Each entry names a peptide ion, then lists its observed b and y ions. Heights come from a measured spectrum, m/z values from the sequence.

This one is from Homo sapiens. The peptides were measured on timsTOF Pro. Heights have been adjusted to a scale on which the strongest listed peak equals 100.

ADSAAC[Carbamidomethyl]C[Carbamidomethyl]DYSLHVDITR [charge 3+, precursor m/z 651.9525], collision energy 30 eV
1378.642: 21 <y11>, 1218.611: 21 <y10>, 1103.584: 38 <y9>, 941.907: 6 <y16 2+>, 940.521: 30 <y8>, 884.393: 36 <y15 2+>, 853.489: 28 <y7>, 851.266: 17 <b8>, 840.877: 38 <y14 2+>, 805.359: 100 <y13 2+>
769.840: 87 <y12 2+>, 740.405: 61 <y6>, 736.239: 24 <b7>, 689.825: 81 <y11 2+>, 609.809: 55 <y10 2+>, 603.346: 61 <y5>, 576.208: 31 <b6>, 552.296: 69 <y9 2+>, 504.278: 84 <y4>, 470.764: 33 <y8 2+>
427.248: 42 <y7 2+>, 416.178: 30 <b5>, 389.251: 74 <y3>, 370.706: 58 <y6 2+>, 345.140: 33 <b4>, 274.103: 43 <b3>

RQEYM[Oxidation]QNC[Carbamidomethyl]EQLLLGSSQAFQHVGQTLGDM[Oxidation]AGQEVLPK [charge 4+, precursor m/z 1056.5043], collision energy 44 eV
1425.158: 34 <b24 2+>, 1364.192: 80 <y26 2+>, 1307.650: 44 <y25 2+>, 1273.646: 8 <y12>, 1251.108: 69 <y24 2+>, 1222.597: 53 <y23 2+>, 1179.081: 24 <y22 2+>, 1160.562: 39 <y11>, 1135.565: 79 <y21 2+>, 1126.440: 45 <b8>
1076.991: 35 <b18 2+>, 1036.017: 44 <y19 2+>, 988.513: 8 <y9>, 966.410: 43 <b7>, 962.483: 68 <y18 2+>, 898.454: 65 <y17 2+>, 861.901: 26 <b13 2+>, 852.367: 52 <b6>, 841.478: 46 <y8>, 829.925: 27 <y16 2+>
805.359: 69 <b12 2+>, 770.441: 100 <y7>, 751.880: 34 <y14 2+>, 748.816: 58 <b11 2+>, 724.308: 9 <b5>, 692.274: 44 <b10 2+>, 637.326: 23 <y12 2+>, 628.245: 65 <b9 2+>, 585.361: 43 <y5>, 577.273: 66 <b4>
456.318: 30 <y4>, 357.250: 90 <y3>, 285.167: 74 <b2>, 244.166: 44 <y2>

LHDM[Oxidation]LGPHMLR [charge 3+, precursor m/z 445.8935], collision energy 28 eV
823.461: 40 <y7>, 710.377: 100 <y6>, 683.318: 28 <b6>, 653.355: 56 <y5>, 626.297: 12 <b5>, 581.281: 10 <b10 2+>, 556.302: 68 <y4>, 513.213: 42 <b4>, 485.752: 9 <y8 2+>, 419.243: 85 <y3>
412.234: 29 <y7 2+>, 366.177: 29 <b3>, 355.692: 18 <y6 2+>, 327.181: 22 <y5 2+>, 288.203: 21 <y2>, 278.655: 17 <y4 2+>, 251.150: 18 <b2>

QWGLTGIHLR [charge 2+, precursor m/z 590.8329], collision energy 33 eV
1052.600: 9 <y9>, 866.521: 52 <y8>, 809.499: 9 <y7>, 696.415: 80 <y6>, 643.320: 18 <b6>, 595.367: 100 <y5>, 538.346: 50 <y4>, 425.262: 25 <y3>, 372.167: 7 <b3>, 315.145: 20 <b2>
288.203: 24 <y2>

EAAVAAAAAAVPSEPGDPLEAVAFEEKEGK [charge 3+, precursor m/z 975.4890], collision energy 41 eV
1446.747: 13 <y13>, 1277.637: 45 <y26 2+>, 1242.119: 82 <y25 2+>, 1206.600: 88 <y24 2+>, 1171.082: 92 <y23 2+>, 1135.563: 74 <y22 2+>, 1100.044: 58 <y21 2+>, 1064.526: 66 <y20 2+>, 1014.992: 91 <y19 2+>, 966.465: 14 <y18 2+>
937.463: 67 <y8>, 896.484: 87 <b11>, 866.425: 28 <y7>, 858.428: 43 <y16 2+>, 797.415: 100 <b10>, 781.391: 71 <y14 2+>, 726.378: 57 <b9>, 723.877: 54 <y13 2+>, 719.357: 29 <y6>, 655.341: 43 <b8>
584.304: 36 <b7>, 513.267: 47 <b6>, 442.230: 39 <b5>

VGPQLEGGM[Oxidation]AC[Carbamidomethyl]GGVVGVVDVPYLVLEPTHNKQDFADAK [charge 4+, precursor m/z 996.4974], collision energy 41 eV
1613.792: 36 <y14>, 1371.665: 26 <y12>, 1329.593: 7 <b14>, 1327.695: 49 <y24 2+>, 1278.161: 80 <y23 2+>, 1249.650: 43 <y22 2+>, 1230.524: 62 <b13>, 1200.116: 72 <y21 2+>, 1150.582: 88 <y20 2+>, 1116.481: 32 <b11>
1093.068: 32 <y19 2+>, 1043.534: 46 <y18 2+>, 995.007: 34 <y17 2+>, 956.451: 16 <b10>, 913.476: 42 <y16 2+>, 885.413: 7 <b9>, 794.368: 38 <y7>, 738.378: 24 <b8>, 681.357: 21 <b7>, 666.309: 35 <y6>
624.335: 100 <b6>, 551.282: 7 <y5>, 495.293: 56 <b5>, 382.208: 66 <b4>, 254.150: 62 <b3>